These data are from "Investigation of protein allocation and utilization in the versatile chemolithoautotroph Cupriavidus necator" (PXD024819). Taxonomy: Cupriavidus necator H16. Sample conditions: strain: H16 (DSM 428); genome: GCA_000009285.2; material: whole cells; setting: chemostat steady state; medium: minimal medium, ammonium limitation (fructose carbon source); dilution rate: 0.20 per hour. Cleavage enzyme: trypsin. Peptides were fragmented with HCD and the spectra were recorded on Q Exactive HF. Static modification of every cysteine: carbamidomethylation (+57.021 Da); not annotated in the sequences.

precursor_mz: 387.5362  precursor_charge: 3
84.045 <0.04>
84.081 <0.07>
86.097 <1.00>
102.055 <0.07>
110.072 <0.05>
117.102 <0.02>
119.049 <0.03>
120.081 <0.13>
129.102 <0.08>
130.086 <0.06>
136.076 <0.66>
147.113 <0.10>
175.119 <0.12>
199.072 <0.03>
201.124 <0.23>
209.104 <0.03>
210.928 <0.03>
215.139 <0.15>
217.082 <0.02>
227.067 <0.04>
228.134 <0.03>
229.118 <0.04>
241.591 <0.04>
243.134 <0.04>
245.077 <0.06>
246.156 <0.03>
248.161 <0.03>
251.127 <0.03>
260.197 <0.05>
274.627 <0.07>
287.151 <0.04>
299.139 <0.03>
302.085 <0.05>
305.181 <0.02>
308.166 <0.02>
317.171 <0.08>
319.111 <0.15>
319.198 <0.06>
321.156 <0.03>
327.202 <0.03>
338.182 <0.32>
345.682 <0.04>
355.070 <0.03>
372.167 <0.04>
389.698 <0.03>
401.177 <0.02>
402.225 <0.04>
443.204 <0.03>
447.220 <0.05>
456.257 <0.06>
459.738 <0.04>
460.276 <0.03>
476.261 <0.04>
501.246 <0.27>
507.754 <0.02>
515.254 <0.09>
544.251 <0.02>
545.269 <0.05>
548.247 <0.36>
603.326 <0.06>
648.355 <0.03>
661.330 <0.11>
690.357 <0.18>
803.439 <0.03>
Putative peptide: LEDLSFHATK, near certain
Modified residues: none; Elemental formula: C52H81N13O17; Share of listed intensity explained: 42%; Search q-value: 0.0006; From protein: ATP-dependent protease ATPase subunit HslU (hslU, Q0KF69); Organism: Cupriavidus necator; Peptide ends: one end was not made by the enzyme
Ion assignments: 147.11: y(1) +K, 248.16: y(2) +T, 319.20: y(3) +A, 456.26: y(4) +H, 603.33: y(5) +F, 690.36: y(6) +S, 345.68: y(6)^2, 803.44: y(7) +L, 402.23: y(7)^2, 459.74: y(8)^2 +D, 243.13: b(2) +LE, 129.10: y(1)-18, 130.09: y(1)-17, 515.25: y(9)-18^2, 215.14: a(2), 372.17: internal SFH, 443.20: internal SFHA, 84.05: E-18 immonium, 84.08: K-17 immonium, 86.10: L/I immonium, 102.06: E immonium, 110.07: H immonium, 120.08: F immonium